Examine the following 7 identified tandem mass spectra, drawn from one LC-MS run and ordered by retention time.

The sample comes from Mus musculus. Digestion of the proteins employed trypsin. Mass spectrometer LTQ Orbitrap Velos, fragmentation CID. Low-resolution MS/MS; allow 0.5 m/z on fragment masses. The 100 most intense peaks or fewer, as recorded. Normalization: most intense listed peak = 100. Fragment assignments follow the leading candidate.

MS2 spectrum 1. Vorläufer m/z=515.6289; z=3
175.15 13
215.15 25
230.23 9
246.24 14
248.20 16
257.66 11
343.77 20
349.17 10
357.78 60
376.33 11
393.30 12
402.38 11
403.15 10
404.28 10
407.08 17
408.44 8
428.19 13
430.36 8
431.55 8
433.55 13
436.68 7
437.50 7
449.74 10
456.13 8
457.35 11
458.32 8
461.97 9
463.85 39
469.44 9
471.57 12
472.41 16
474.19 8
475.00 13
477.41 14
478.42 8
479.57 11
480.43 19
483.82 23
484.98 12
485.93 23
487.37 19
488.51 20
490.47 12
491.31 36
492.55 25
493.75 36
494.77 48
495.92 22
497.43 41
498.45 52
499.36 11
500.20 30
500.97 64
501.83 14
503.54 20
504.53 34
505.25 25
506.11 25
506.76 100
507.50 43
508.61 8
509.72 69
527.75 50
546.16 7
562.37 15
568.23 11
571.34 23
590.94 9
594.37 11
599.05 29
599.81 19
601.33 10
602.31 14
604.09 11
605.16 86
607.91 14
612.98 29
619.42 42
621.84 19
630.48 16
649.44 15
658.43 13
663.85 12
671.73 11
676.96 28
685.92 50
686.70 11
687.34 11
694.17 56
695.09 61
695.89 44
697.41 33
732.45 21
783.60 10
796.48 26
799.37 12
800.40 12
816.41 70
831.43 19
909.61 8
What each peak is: 175.15: y1+, 404.28: y3+, 463.85: b6++, 474.19: y4-NH3+, 491.31: y4+, 509.72: p-H2O+++, 527.75: b7++, 571.34: b8++, 594.37: y10++, 619.42: y5+, 685.92: b10++, 732.45: y6+, 831.43: y7+
Candidates:
- [+229.1629]-QRAEVLQSTQR - 99%
PTMs: a TMT 6/10/11-plex tag on the N-terminus
Backbone bonds with an ion: 7 of 10

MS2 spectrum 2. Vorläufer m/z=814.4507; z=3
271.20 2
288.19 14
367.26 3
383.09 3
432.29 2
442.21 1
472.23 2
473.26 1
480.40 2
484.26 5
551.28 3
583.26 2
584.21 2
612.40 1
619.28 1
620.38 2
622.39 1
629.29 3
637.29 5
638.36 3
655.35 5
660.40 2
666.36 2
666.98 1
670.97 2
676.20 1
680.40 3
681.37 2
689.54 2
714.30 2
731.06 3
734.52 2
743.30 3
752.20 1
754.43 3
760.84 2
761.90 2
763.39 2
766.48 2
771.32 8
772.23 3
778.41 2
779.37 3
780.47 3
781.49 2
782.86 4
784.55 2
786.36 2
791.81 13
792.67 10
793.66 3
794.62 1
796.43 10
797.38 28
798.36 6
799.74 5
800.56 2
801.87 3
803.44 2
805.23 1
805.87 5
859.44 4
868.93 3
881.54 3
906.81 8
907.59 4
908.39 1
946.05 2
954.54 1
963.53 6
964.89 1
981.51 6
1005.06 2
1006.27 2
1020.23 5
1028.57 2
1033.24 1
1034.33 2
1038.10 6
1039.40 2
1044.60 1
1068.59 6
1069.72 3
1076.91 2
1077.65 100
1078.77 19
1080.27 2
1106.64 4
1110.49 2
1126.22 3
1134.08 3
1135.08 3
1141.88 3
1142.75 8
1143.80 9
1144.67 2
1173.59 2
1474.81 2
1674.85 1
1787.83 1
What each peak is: 288.19: y2+, 367.26: b1+, 480.40: b2+, 551.28: b3+, 629.29: y5+, 666.36: y9++, 680.40: b4+, 681.37: b4+ M+1, 731.06: y10++, 734.52: b9++, 791.81: b10++, 859.44: y7+, 881.54: y13++, 1020.23: b14++, 1038.10: y16++, 1077.65: b15++, 1110.49: b8+, 1134.08: b16++
Candidates:
- [+229.1629]-HLAETAEEK[+229.1629]DTELLDLR - 99%
PTMs: a TMT 6/10/11-plex tag on the N-terminus and a TMT 6/10/11-plex tag on K9
Backbone bonds with an ion: 12 of 16

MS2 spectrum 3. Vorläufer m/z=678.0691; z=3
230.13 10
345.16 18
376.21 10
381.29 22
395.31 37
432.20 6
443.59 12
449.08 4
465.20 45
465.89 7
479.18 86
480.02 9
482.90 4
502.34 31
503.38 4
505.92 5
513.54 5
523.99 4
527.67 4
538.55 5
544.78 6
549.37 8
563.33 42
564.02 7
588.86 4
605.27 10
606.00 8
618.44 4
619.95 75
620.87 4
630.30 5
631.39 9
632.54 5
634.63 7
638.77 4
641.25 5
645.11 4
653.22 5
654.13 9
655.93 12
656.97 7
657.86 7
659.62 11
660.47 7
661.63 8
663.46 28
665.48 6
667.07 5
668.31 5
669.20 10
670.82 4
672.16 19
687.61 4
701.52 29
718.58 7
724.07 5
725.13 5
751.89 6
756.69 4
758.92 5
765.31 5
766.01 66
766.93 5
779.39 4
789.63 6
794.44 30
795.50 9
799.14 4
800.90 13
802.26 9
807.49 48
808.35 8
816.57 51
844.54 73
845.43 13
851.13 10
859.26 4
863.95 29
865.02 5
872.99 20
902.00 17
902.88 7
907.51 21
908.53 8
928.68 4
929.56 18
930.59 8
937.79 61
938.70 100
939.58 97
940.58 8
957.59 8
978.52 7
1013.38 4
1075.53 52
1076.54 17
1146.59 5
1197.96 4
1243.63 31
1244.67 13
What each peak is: 345.16: b1+, 395.31: b3++, 432.20: b2+, 479.18: b5++, 502.34: y4+, 503.38: y4+ M+1, 563.33: b7++, 619.95: b8++, 631.39: y5+, 672.16: p-H2O+++, 701.52: b9++, 766.01: b10++, 794.44: y6+, 795.50: y6+ M+1, 800.90: y12++, 807.49: b11-H2O++, 816.57: b11++, 844.54: y13++, 863.95: b12-H2O++, 872.99: b12++, 907.51: y7+, 908.53: y7+ M+1, 929.56: b13++ or a5+, 957.59: b5+, 978.52: y8+, 1075.53: y9+, 1076.54: y9+ M+1, 1146.59: y10+, 1243.63: y11+, 1244.67: y11+ M+1
Candidates:
- [+229.1629]-DSK[+229.1629]PAPAIYETLIR - 99%
PTMs: a TMT 6/10/11-plex tag on the N-terminus and a TMT 6/10/11-plex tag on K3
Backbone bonds with an ion: 12 of 13

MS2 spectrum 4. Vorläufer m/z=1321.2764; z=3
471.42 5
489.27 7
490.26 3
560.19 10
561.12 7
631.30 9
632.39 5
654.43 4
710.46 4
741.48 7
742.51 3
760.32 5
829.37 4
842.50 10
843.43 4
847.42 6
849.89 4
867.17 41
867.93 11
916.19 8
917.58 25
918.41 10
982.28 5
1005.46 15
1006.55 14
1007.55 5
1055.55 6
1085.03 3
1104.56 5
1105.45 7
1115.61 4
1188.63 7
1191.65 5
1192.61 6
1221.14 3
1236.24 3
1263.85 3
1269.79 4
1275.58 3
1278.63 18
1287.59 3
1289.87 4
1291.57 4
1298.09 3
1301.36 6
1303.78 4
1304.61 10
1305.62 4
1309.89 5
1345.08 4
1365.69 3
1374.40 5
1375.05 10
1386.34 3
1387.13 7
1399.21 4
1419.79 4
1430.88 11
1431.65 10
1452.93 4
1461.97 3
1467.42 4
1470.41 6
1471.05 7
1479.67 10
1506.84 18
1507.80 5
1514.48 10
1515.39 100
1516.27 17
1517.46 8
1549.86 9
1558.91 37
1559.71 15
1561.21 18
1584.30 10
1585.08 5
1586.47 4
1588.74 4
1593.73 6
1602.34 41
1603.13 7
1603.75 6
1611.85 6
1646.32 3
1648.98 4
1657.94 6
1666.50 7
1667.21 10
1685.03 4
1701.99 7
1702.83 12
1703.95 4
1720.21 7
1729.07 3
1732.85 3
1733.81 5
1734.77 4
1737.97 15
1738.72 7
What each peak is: 489.27: b4+, 560.19: b5+, 631.30: b6+, 632.39: b6+ M+1, 654.43: y3+, 741.48: y4+, 742.51: y4+ M+1, 760.32: b7+, 842.50: y5+, 843.43: y5+ M+1, 847.42: b8+, 867.17: y13++, 917.58: y14++, 1005.46: y6+, 1104.56: y7+, 1115.61: b20++, 1191.65: y8+, 1374.40: y21++, 1386.34: b25++, 1419.79: y10+, 1430.88: y22++, 1506.84: y11+, 1507.80: y11+ M+1, 1666.50: y27++, 1701.99: y28++, 1732.85: y13+
Candidates:
- [+42.0106]-MESVAAESSPALENEHFQETPESNNSVYTSFMK[+229.1629] - 99%
PTMs: acetylation on the N-terminus and a TMT 6/10/11-plex tag on K33
Backbone bonds with an ion: 17 of 32

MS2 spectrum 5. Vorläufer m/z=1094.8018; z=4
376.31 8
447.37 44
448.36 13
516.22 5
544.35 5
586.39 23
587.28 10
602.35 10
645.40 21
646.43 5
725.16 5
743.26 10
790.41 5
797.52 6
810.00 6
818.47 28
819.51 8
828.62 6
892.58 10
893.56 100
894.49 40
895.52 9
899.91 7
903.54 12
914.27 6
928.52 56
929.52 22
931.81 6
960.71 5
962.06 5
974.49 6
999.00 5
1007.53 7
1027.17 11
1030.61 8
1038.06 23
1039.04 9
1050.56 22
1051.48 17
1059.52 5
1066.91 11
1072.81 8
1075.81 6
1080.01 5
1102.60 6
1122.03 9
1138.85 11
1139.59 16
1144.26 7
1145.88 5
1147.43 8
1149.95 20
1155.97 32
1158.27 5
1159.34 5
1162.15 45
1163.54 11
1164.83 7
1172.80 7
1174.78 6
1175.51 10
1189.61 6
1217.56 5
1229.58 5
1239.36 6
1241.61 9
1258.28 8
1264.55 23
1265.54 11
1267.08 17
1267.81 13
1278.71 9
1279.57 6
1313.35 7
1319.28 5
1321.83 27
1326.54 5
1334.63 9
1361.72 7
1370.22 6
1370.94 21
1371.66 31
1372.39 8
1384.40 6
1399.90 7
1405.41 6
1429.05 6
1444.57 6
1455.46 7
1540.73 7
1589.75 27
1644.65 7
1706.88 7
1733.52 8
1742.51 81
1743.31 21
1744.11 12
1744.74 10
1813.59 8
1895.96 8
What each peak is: 376.31: y1+, 447.37: y6++, 544.35: b3+, 586.39: y3+, 587.28: y3+ M+1, 645.40: b4+, 646.43: b4+ M+1, 818.47: y14++, 893.56: y6+, 894.49: y6+ M+1, 903.54: y16++, 928.52: b7+, 929.52: b7+ M+1, 960.71: y18++, 1007.53: b8-H2O+, 1050.56: b19++, 1155.97: b20-H2O++ or b20-NH3++, 1174.78: y21++, 1241.61: b10+, 1267.08: y23++, 1278.71: y10+, 1279.57: y10+ M+1, 1321.83: b24++, 1370.94: b25++, 1706.88: b32++, 1733.52: b33-H2O++, 1742.51: b33++, 1895.96: b36++
Candidates:
- [+229.1629]-SQVTPSVPSEALDDSTGQAC[+125.0477]EGGAVGGQDGEQAPPLPIK[+229.1629] - 90%
PTMs: a TMT 6/10/11-plex tag on the N-terminus, N-ethylmaleimide on C20 and a TMT 6/10/11-plex tag on K39
Backbone bonds with an ion: 16 of 38

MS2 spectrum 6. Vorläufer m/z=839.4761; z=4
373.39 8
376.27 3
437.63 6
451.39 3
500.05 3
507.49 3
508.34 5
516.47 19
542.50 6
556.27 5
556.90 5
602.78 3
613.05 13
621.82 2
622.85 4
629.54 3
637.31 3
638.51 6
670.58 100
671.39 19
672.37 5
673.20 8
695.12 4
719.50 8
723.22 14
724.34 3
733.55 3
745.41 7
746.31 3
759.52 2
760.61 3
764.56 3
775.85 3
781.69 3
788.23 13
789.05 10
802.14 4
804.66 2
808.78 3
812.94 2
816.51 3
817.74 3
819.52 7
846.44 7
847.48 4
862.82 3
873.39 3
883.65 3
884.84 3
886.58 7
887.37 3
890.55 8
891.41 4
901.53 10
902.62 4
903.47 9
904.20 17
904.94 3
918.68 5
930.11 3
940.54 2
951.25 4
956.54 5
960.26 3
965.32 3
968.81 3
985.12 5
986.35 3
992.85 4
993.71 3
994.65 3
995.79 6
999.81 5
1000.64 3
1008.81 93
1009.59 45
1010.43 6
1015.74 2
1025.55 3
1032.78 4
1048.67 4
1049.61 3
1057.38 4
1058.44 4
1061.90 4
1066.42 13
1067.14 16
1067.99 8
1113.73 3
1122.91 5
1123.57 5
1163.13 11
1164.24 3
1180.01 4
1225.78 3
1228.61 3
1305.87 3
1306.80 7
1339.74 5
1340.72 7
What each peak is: 376.27: y1+, 516.47: y5++, 613.05: b9++, 670.58: b10++, 723.22: y9++, 733.55: y2+, 745.41: b4+, 746.31: b4+ M+1, 788.23: y10++, 890.55: b14++, 901.53: b6+, 902.62: b6+ M+1, 903.47: y4+ or y12++, 1008.81: y14++, 1066.42: y15++, 1339.74: b10+
Candidates:
- [+229.1629]-RFPDGVPLLDPIDDMGIQDQGLK[+229.1629]K[+229.1629] - 99%
PTMs: a TMT 6/10/11-plex tag on the N-terminus, a TMT 6/10/11-plex tag on K23 and a TMT 6/10/11-plex tag on K24
Backbone bonds with an ion: 9 of 23

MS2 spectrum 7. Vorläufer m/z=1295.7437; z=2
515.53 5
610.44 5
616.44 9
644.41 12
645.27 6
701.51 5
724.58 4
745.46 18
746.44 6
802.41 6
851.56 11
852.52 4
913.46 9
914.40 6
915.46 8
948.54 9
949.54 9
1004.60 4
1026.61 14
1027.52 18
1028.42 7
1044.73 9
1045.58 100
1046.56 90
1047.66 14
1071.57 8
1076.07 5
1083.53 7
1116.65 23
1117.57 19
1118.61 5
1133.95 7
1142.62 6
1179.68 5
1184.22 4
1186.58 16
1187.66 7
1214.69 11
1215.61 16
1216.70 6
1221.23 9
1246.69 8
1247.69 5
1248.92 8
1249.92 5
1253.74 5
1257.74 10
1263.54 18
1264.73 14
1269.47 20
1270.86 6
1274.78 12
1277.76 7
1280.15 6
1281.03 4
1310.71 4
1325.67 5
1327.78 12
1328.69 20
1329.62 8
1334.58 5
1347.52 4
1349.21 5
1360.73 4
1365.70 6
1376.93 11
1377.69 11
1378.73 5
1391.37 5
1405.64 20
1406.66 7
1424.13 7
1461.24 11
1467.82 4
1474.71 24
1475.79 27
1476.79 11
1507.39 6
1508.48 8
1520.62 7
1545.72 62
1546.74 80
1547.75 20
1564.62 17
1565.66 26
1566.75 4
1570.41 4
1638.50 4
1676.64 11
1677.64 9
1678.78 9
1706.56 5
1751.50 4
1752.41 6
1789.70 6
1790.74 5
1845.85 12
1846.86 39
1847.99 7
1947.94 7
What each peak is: 610.44: y3+, 616.44: a4+, 644.41: b4+, 645.27: b4+ M+1, 745.46: b5+, 746.44: b5+ M+1, 851.56: y6+, 852.52: y6+ M+1, 913.46: b7+, 914.40: b7+ M+1, 948.54: y7+, 1026.61: b8+, 1027.52: y8-H2O+, 1028.42: y8-H2O+ M+1, 1045.58: y8+, 1083.53: b9+, 1116.65: y9+, 1117.57: y9+ M+1, 1214.69: b10+, 1246.69: y10-NH3+, 1247.69: y10-NH3+ M+1, 1263.54: y10+, 1264.73: y10+ M+1, 1327.78: b11+, 1376.93: y11+, 1474.71: b12+, 1475.79: b12+ M+1, 1545.72: b13+, 1564.62: y13+, 1845.85: y16+
Candidates:
- [+229.1629]-TALETPALGMLFAPPGALYAK[+229.1629] - 99%
PTMs: a TMT 6/10/11-plex tag on the N-terminus and a TMT 6/10/11-plex tag on K21
Backbone bonds with an ion: 12 of 20